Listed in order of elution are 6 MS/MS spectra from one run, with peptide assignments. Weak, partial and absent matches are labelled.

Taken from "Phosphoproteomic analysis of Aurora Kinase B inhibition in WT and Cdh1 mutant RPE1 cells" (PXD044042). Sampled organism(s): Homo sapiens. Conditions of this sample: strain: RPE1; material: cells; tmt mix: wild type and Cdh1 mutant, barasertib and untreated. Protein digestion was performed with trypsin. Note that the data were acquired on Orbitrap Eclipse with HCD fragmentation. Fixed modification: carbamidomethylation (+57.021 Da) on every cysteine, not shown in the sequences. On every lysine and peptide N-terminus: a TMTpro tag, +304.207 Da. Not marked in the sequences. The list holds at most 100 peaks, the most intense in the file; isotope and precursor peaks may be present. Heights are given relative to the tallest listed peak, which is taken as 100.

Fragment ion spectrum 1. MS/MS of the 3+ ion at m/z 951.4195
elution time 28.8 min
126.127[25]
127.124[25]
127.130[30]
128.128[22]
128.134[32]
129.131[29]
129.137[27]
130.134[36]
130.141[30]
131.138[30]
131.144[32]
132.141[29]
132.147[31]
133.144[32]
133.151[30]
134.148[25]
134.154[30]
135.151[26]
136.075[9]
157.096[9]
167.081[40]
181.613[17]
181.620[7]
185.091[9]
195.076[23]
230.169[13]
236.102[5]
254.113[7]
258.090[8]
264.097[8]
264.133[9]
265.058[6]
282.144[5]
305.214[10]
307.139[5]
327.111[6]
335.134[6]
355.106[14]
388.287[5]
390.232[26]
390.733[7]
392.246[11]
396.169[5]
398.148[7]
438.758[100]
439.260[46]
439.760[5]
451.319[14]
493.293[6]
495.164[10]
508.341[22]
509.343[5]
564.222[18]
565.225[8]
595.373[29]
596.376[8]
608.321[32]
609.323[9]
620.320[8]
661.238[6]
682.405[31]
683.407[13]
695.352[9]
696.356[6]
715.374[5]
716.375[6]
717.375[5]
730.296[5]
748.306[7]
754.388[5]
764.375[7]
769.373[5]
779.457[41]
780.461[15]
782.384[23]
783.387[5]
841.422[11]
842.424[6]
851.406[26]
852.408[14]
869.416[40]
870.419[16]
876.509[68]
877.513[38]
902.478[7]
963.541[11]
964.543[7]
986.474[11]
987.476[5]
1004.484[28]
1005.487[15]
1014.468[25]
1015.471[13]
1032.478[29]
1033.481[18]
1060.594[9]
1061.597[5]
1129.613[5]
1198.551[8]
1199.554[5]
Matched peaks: {"126.13": "reporter", "127.12": "reporter", "127.13": "reporter", "128.13": "reporter", "128.13": "reporter", "129.13": "reporter", "129.14": "reporter", "130.13": "reporter", "130.14": "reporter", "131.14": "reporter", "131.14": "reporter", "132.14": "reporter", "132.15": "reporter", "133.14": "reporter", "133.15": "reporter", "134.15": "reporter", "134.15": "reporter", "135.15": "reporter", "136.08": "immonium Y", "157.10": "internal PS-CO", "167.08": "internal PS-H2O", "185.09": "internal PS", "258.09": "internal PC", "264.13": "internal PSP-H2O", "265.06": "internal PS(+79.97)", "282.14": "internal PSP", "305.21": "tag ion", "390.23": "y5++", "390.73": "y5++ isotope", "392.25": "b1+", "438.76": "y6++", "439.26": "y6++ isotope", "439.76": "y6++ 2nd isotope", "451.32": "y1+", "493.29": "b2+", "508.34": "y2+", "509.34": "y2+ isotope", "595.37": "y3+", "596.38": "y3+ isotope", "608.32": "b3+", "609.32": "b3+ isotope", "682.41": "y4+", "683.41": "y4+ isotope", "695.35": "b4+", "696.36": "b4+ isotope", "754.39": "a5+", "764.38": "b5-H2O+", "779.46": "y5+", "780.46": "y5+ isotope", "782.38": "b5+", "783.39": "b5+ isotope", "841.42": "a6+", "842.42": "a6+ isotope", "851.41": "b6-H2O+", "852.41": "b6-H2O+ isotope", "869.42": "b6+", "870.42": "b6+ isotope", "876.51": "y6+", "877.51": "y6+ isotope", "963.54": "y7+", "964.54": "y7+ isotope", "1004.48": "a7+", "1005.49": "a7+ isotope", "1014.47": "b7-H2O+", "1015.47": "b7-H2O+ isotope", "1032.48": "b7+", "1033.48": "b7+ isotope", "1060.59": "y8+", "1061.60": "y8+ isotope", "1129.61": "y9-H3PO4+", "1198.55": "b9-H3PO4+", "1199.55": "b9-H3PO4+ isotope"}
Match: STDSSSYPS(+79.97)PCAS(+79.97)PSPPSSGK at M+1, probability 99%
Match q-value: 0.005
Protein match: 3'-5' RNA helicase YTHDC2 (YTHDC2, Q9H6S0)

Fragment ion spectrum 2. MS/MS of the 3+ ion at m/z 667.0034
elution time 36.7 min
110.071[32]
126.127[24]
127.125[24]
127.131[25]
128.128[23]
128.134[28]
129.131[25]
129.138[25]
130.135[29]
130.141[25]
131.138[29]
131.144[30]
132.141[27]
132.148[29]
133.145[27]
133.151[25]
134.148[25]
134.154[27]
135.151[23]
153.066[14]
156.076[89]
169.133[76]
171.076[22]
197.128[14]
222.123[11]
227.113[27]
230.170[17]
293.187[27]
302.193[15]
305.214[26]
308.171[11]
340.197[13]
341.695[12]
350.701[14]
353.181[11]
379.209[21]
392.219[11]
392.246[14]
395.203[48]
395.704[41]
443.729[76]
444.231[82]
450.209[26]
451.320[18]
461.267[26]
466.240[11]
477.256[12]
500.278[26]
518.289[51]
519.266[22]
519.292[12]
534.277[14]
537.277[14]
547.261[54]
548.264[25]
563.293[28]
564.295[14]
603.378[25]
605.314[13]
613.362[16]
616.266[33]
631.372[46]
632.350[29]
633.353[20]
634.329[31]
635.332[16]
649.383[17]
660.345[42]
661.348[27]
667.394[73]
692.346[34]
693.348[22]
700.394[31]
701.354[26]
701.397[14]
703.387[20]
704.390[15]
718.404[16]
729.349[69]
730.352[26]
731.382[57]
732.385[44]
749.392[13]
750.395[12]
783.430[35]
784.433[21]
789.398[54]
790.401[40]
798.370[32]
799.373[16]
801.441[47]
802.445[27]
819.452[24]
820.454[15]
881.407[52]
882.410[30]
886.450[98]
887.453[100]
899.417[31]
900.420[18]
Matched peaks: {"110.07": "immonium H", "126.13": "reporter", "127.13": "reporter", "127.13": "reporter", "128.13": "reporter", "128.13": "reporter", "129.13": "reporter", "129.14": "reporter", "130.14": "reporter", "130.14": "reporter", "131.14": "reporter", "131.14": "reporter", "132.14": "reporter", "132.15": "reporter", "133.15": "reporter", "133.15": "reporter", "134.15": "reporter", "134.15": "reporter", "135.15": "reporter", "156.08": "y1+", "227.11": "y2+", "305.21": "tag ion", "308.17": "internal GHL", "340.20": "y3+", "353.18": "internal PPSA", "379.21": "internal AGHL", "392.25": "b1+", "395.20": "y8++", "395.70": "y8++ isotope", "443.73": "y9++", "444.23": "y9++ isotope", "450.21": "internal PSAGH", "461.27": "b2-H3PO4+", "477.26": "y4+", "518.29": "b3-H3PO4+", "519.29": "b3-H3PO4+ isotope", "534.28": "y5+", "547.26": "internal PPSAGH", "548.26": "internal PPSAGH isotope", "563.29": "internal PSAGHL", "564.30": "internal PSAGHL isotope", "605.31": "y6+", "616.27": "b3+", "631.37": "b4-H3PO4+", "692.35": "y7+", "693.35": "y7+ isotope", "701.35": "a4+", "718.40": "b5-H3PO4+", "729.35": "b4+", "730.35": "b4+ isotope", "789.40": "y8+", "790.40": "y8+ isotope", "798.37": "b5-H2O+", "799.37": "b5-H2O+ isotope", "819.45": "b6-H3PO4+", "820.45": "b6-H3PO4+ isotope", "886.45": "y9+", "887.45": "y9+ isotope", "899.42": "b6-H2O+", "900.42": "b6-H2O+ isotope"}
Match: SS(+79.97)GLSTPVPPSAGHLAH, probability 98%
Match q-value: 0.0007
Protein match: KN motif and ankyrin repeat domain-containing protein 2 (KANK2, Q63ZY3)

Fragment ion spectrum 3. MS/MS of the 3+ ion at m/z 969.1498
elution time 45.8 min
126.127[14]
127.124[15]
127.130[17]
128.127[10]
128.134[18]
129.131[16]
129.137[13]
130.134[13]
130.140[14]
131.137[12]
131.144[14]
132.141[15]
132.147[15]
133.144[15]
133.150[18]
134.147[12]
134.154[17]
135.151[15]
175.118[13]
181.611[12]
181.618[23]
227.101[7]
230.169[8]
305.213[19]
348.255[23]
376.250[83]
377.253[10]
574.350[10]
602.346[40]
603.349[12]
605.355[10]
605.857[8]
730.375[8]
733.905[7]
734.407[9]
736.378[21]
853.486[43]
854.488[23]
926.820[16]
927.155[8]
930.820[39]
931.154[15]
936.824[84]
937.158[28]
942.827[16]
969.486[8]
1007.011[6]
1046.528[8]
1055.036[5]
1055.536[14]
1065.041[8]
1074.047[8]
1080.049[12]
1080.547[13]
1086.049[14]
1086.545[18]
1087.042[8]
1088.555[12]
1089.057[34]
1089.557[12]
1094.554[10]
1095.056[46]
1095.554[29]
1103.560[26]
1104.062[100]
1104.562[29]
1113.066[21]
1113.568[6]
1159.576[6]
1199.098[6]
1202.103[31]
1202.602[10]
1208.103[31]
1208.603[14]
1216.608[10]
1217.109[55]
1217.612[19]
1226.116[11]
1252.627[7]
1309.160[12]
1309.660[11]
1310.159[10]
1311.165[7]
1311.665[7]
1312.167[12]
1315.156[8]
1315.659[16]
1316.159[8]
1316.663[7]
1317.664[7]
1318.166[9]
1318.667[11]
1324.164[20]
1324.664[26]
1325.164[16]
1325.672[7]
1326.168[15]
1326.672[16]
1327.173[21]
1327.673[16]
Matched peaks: {"126.13": "reporter", "127.12": "reporter", "127.13": "reporter", "128.13": "reporter", "128.13": "reporter", "129.13": "reporter", "129.14": "reporter", "130.13": "reporter", "130.14": "reporter", "131.14": "reporter", "131.14": "reporter", "132.14": "reporter", "132.15": "reporter", "133.14": "reporter", "133.15": "reporter", "134.15": "reporter", "134.15": "reporter", "135.15": "reporter", "175.12": "y1+", "305.21": "tag ion", "348.26": "a1+", "376.25": "b1+", "377.25": "b1+ isotope", "574.35": "a3+", "602.35": "b3+", "603.35": "b3+ isotope", "605.36": "y12++", "605.86": "y12++ isotope", "733.91": "y14++", "734.41": "y14++ isotope", "1055.04": "y22-H3PO4++", "1103.56": "y23-H3PO4++", "1216.61": "y25-H3PO4++"}
Match: APEPPGS(+79.97)ASSSSQESLRPPAAALASR, probability 60%; alternatively APEPPGSAS(+79.97)SSSQESLRPPAAALASR, probability 10%; alternatively APEPPGSASS(+79.97)SSQESLRPPAAALASR, probability 5%; alternatively APEPPGSASSSS(+79.97)QESLRPPAAALASR, probability 5%
The doubt is over which residue is modified.
Protein match: Rho GTPase-activating protein 23 (ARHGAP23, Q9P227)

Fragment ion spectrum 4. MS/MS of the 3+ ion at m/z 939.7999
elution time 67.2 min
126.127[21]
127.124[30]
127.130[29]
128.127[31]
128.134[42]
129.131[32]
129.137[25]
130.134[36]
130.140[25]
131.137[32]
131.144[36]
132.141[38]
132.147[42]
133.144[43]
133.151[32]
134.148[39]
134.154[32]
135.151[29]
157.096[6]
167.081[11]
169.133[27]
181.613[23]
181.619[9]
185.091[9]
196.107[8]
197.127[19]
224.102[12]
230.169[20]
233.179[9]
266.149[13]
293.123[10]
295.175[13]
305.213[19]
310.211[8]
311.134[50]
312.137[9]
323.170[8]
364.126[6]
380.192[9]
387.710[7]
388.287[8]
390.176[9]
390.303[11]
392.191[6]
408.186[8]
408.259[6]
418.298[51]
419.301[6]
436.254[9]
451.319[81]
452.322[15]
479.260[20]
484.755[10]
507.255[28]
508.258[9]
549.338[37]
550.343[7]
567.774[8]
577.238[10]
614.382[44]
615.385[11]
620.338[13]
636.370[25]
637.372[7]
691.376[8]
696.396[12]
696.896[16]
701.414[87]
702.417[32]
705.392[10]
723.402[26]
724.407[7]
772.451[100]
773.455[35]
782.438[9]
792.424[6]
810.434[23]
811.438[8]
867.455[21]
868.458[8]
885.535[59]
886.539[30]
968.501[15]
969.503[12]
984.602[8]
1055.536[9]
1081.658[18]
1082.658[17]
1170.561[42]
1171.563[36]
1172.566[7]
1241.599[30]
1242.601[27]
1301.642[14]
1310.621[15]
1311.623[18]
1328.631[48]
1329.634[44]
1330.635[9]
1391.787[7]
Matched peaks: {"126.13": "reporter", "127.12": "reporter", "127.13": "reporter", "128.13": "reporter", "128.13": "reporter", "129.13": "reporter", "129.14": "reporter", "130.13": "reporter", "130.14": "reporter", "131.14": "reporter", "131.14": "reporter", "132.14": "reporter", "132.15": "reporter", "133.14": "reporter", "133.15": "reporter", "134.15": "reporter", "134.15": "reporter", "135.15": "reporter", "157.10": "internal SP-CO", "167.08": "internal SP-H2O", "169.13": "internal PV-CO", "185.09": "internal SP", "197.13": "internal PV", "305.21": "tag ion", "310.21": "internal PVL", "364.13": "internal S(+79.97)PV", "390.30": "a1+", "418.30": "b1+", "419.30": "b1+ isotope", "451.32": "y1+", "452.32": "y1+ isotope", "549.34": "b2+", "550.34": "b2+ isotope", "614.38": "y2+", "615.39": "y2+ isotope", "636.37": "b3+", "637.37": "b3+ isotope", "696.40": "y11-H3PO4++", "696.90": "y11-H3PO4++ isotope", "701.41": "y3+", "702.42": "y3+ isotope", "705.39": "b4-H2O+", "723.40": "b4+", "724.41": "b4+ isotope", "772.45": "y4+", "773.46": "y4+ isotope", "782.44": "a5+", "792.42": "b5-H2O+", "810.43": "b5+", "811.44": "b5+ isotope", "867.46": "b6+", "868.46": "b6+ isotope", "885.54": "y5+", "886.54": "y5+ isotope", "968.50": "b7+", "969.50": "b7+ isotope", "984.60": "y6+", "1055.54": "b8+", "1081.66": "y7+", "1082.66": "y7+ isotope", "1170.56": "b9+", "1171.56": "b9+ isotope", "1172.57": "b9+ 2nd isotope", "1241.60": "b10+", "1242.60": "b10+ isotope", "1310.62": "b11-H2O+", "1311.62": "b11-H2O+ isotope", "1328.63": "b11+", "1329.63": "b11+ isotope", "1330.64": "b11+ 2nd isotope", "1391.79": "y11-H3PO4+"}
Match: LMSSSGTSDASPSGS(+79.97)PVLASYK, probability 75%; alternatively LMSSSGTSDASPS(+79.97)GSPVLASYK, probability 20%
The doubt is over which residue is modified.
Protein match: Coiled-coil domain-containing protein 92 (CCDC92, Q53HC0)

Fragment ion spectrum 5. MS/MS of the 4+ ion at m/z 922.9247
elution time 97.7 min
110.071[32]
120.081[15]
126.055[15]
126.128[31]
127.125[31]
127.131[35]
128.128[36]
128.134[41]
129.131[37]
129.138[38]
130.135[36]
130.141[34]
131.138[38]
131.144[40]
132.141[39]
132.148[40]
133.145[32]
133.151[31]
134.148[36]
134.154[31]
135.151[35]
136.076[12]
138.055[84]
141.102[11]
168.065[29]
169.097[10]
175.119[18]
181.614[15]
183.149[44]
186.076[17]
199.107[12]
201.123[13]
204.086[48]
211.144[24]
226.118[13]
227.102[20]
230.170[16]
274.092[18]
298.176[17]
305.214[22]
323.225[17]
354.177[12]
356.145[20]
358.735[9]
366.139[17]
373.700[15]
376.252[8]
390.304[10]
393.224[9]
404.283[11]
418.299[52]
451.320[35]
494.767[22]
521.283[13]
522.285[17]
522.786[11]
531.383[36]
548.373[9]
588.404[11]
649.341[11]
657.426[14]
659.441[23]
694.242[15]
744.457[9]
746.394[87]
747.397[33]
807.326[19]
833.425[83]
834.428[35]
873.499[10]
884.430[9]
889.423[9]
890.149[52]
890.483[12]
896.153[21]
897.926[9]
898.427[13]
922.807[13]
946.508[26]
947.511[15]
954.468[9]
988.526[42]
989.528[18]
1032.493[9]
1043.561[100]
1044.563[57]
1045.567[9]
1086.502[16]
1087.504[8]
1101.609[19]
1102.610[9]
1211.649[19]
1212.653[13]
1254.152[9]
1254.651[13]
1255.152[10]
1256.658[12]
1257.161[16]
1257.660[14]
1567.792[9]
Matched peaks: {"110.07": "immonium H", "120.08": "immonium F", "126.13": "reporter", "127.13": "reporter", "127.13": "reporter", "128.13": "reporter", "128.13": "reporter", "129.13": "reporter", "129.14": "reporter", "130.14": "reporter", "130.14": "reporter", "131.14": "reporter", "131.14": "reporter", "132.14": "reporter", "132.15": "reporter", "133.15": "reporter", "133.15": "reporter", "134.15": "reporter", "134.15": "reporter", "135.15": "reporter", "141.10": "internal PA-CO", "169.10": "internal PA", "175.12": "y1+", "183.15": "internal LP-CO", "199.11": "internal PE-CO", "201.12": "internal LS", "211.14": "internal LP", "226.12": "internal PQ", "227.10": "internal PE", "298.18": "internal PLS", "305.21": "tag ion", "354.18": "internal PQQ", "356.15": "internal PEE", "373.70": "y6++", "390.30": "a1+", "393.22": "y3+", "418.30": "b1+", "521.28": "y4+", "522.29": "y9++", "522.79": "y9++ isotope", "531.38": "b2+", "588.40": "b3+", "649.34": "y5+", "657.43": "b4-H3PO4+", "744.46": "b5-H3PO4+", "746.39": "y6+", "747.40": "y6+ isotope", "833.43": "y7+", "834.43": "y7+ isotope", "873.50": "b6-H3PO4+", "946.51": "y8+", "947.51": "y8+ isotope", "988.53": "b7-H3PO4+", "989.53": "b7-H3PO4+ isotope", "1043.56": "y9+", "1044.56": "y9+ isotope", "1045.57": "y9+ 2nd isotope", "1086.50": "b7+", "1087.50": "b7+ isotope", "1101.61": "b8-H3PO4+", "1102.61": "b8-H3PO4+ isotope", "1211.65": "y11+", "1212.65": "y11+ isotope"}
Match: LLGS(+79.97)SEDLSS(+79.97)DSESHLPEEPAPLSPQQAFR at M+1, probability 20%; alternatively LLGS(+79.97)SEDLSSDS(+79.97)ESHLPEEPAPLSPQQAFR at M+1, probability 20%; alternatively LLGS(+79.97)SEDLSSDSES(+79.97)HLPEEPAPLSPQQAFR at M+1, probability 20%; alternatively LLGS(+79.97)SEDLS(+79.97)SDSESHLPEEPAPLSPQQAFR at M+1, probability 15%
The doubt is over which residue is modified.

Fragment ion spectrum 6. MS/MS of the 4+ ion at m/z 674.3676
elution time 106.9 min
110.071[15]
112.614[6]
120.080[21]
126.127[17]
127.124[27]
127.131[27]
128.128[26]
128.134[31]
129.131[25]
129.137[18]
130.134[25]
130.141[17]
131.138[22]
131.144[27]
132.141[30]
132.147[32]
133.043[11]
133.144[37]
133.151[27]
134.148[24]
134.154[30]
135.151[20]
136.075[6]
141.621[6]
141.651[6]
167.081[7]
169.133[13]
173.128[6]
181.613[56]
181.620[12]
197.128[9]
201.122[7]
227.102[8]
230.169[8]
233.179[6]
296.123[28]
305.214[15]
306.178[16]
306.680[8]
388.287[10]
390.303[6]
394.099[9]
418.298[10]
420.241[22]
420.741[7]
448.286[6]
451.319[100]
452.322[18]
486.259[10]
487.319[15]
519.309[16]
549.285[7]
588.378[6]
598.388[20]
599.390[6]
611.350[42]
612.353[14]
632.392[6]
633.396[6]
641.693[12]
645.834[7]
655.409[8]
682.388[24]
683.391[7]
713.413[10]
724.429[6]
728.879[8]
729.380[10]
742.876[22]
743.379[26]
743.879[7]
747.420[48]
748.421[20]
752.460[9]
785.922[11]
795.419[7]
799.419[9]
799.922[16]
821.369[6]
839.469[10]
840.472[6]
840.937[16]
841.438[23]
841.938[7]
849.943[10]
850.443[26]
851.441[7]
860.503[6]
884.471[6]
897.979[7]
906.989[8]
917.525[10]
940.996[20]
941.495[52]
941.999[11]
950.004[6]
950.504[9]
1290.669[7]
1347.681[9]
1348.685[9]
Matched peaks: {"110.07": "immonium H", "126.13": "reporter", "127.12": "reporter", "127.13": "reporter", "128.13": "reporter", "128.13": "reporter", "129.13": "reporter", "129.14": "reporter", "130.13": "reporter", "130.14": "reporter", "131.14": "reporter", "131.14": "reporter", "132.14": "reporter", "132.15": "reporter", "133.04": "immonium C(cam)", "133.14": "reporter", "133.15": "reporter", "134.15": "reporter", "134.15": "reporter", "135.15": "reporter", "173.13": "internal LS-CO", "201.12": "internal LS", "305.21": "tag ion", "306.18": "y2++", "306.68": "y2++ isotope", "420.24": "b1+", "451.32": "y1+", "452.32": "y1+ isotope", "519.31": "b2+", "611.35": "y2+", "612.35": "y2+ isotope", "632.39": "b3+", "633.40": "b3+ isotope", "682.39": "y3+", "683.39": "y3+ isotope", "742.88": "b11++", "743.38": "b11++ isotope", "743.88": "b11++ 2nd isotope", "747.42": "b4+", "748.42": "b4+ isotope", "799.42": "b12++", "799.92": "b12++ isotope", "840.94": "b13-H2O++", "841.44": "b13-H2O++ isotope", "841.94": "b13-H2O++ 2nd isotope", "849.94": "b13++", "850.44": "b13++ isotope", "860.50": "b5+", "897.98": "b14-NH3++", "917.53": "b6+", "941.00": "b15-H2O++", "941.50": "b15-NH3++", "942.00": "b15-NH3++ isotope", "950.00": "b15++", "950.50": "b15++ isotope", "1290.67": "b9+", "1347.68": "b10+", "1348.69": "b10+ isotope"}
Match: DVLDLGCNVGHLTLSIACK at M+1, probability 90%
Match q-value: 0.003
Protein match: 7SK snRNA methylphosphate capping enzyme (MEPCE, Q7L2J0)